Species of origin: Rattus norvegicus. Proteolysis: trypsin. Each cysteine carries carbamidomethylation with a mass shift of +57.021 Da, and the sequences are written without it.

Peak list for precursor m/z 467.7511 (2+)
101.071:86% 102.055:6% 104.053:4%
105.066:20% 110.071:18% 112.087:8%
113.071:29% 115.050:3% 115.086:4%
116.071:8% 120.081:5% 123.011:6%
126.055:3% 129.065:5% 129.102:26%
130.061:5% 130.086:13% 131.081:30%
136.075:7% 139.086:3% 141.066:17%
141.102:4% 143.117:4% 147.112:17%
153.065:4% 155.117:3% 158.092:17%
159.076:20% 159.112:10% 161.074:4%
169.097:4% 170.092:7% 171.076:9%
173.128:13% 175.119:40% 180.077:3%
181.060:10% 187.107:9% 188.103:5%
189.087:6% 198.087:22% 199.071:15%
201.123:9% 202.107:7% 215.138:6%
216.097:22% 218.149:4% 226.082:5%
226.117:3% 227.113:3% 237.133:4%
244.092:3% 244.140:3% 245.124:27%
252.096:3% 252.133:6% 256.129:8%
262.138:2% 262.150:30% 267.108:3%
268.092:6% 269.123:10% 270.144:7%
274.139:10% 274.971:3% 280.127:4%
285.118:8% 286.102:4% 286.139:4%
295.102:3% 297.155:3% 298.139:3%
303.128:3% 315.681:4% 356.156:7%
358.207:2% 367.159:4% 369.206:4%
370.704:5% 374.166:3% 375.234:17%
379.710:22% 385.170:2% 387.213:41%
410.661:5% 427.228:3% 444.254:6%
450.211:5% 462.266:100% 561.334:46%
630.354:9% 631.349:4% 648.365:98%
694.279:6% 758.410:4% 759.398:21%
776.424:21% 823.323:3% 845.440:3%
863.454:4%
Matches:
* ASQSVSISR (99%)
Modifications: none; Calculated monoisotopic mass: 933.4880 Da; Bonds covered: 8 of 8; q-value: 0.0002; Protein: Ig-like domain-containing protein (ENSRNOG00000071026, F1LYU4); Protein's organism: Rattus norvegicus
Interpreted peaks: [(101.071, "Imm-Q"), (112.087, "Imm-R-NH3"), (131.081, "a2"), (141.066, "b2-H2O"), (158.092, "y1-NH3"), (159.076, "b2"), (159.112, "int SV-CO"), (169.097, "int SV-H2O"), (173.128, "int SI-CO"), (175.119, "y1"), (187.107, "int SV"), (188.103, "int SQ-CO"), (198.087, "int SQ-H2O"), (201.123, "int SI"), (216.097, "int SQ"), (244.140, "y2-H2O"), (245.124, "y2-NH3"), (256.129, "int SVS-H2O"), (262.150, "y2"), (269.123, "b3-H2O"), (274.139, "int SVS"), (285.118, "int SQS-H2O"), (303.128, "int SQS"), (315.681, "y6-H2O^2"), (356.156, "b4-H2O"), (358.207, "y3-NH3"), (374.166, "b4"), (375.234, "y3"), (379.710, "y7-H2O^2"), (444.254, "y4-H2O"), (462.266, "y4"), (561.334, "y5"), (630.354, "y6-H2O"), (648.365, "y6"), (758.410, "y7-H2O"), (759.398, "y7-NH3"), (776.424, "y7"), (845.440, "y8-H2O"), (863.454, "y8")]